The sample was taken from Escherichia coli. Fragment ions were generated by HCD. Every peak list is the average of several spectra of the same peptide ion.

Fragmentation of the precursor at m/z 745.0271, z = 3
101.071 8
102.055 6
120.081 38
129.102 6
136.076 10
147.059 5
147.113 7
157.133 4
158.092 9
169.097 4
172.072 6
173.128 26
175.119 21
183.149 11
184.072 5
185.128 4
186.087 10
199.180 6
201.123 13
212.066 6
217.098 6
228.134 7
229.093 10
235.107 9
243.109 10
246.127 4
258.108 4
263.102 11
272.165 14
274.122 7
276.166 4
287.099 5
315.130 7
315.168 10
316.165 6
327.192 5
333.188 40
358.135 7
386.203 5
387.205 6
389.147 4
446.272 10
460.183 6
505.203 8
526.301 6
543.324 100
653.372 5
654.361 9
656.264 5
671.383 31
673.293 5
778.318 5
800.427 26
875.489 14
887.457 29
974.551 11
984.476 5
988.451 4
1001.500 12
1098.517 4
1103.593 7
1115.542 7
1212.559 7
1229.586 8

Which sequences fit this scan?
FDGNAC[Propionamide]VLLNNNSEQPIGTR [0.99]

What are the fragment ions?
101.071 -> Q immonium, 102.055 -> E immonium, 120.081 -> F immonium, 158.092 -> y1-NH3, 172.072 -> int(GN), 175.119 -> y1, 186.087 -> int(NA), 228.134 -> int(LN), 229.093 -> int(NN), 235.107 -> a2, 243.109 -> int(GNA), 246.127 -> int(C[Propionamide]V-CO), 258.108 -> int(EQ), 263.102 -> b2, 272.165 -> y5++, 274.122 -> int(C[Propionamide]V), 276.166 -> y2, 287.099 -> int(DGN), 316.165 -> y3-NH3, 327.192 -> y6-H2O++, 333.188 -> y3, 358.135 -> int(DGNA), 387.205 -> int(C[Propionamide]VL), 446.272 -> y4, 505.203 -> b5, 526.301 -> y5-NH3, 543.324 -> y5, 653.372 -> y6-H2O, 654.361 -> y6-NH3, 671.383 -> y6, 778.318 -> b7, 800.427 -> y7, 887.457 -> y8, 984.476 -> y9-NH3, 1001.500 -> y9, 1098.517 -> y10-NH3, 1115.542 -> y10, 1212.559 -> y11-NH3, 1229.586 -> y11

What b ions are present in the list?
b2, b5 and b7.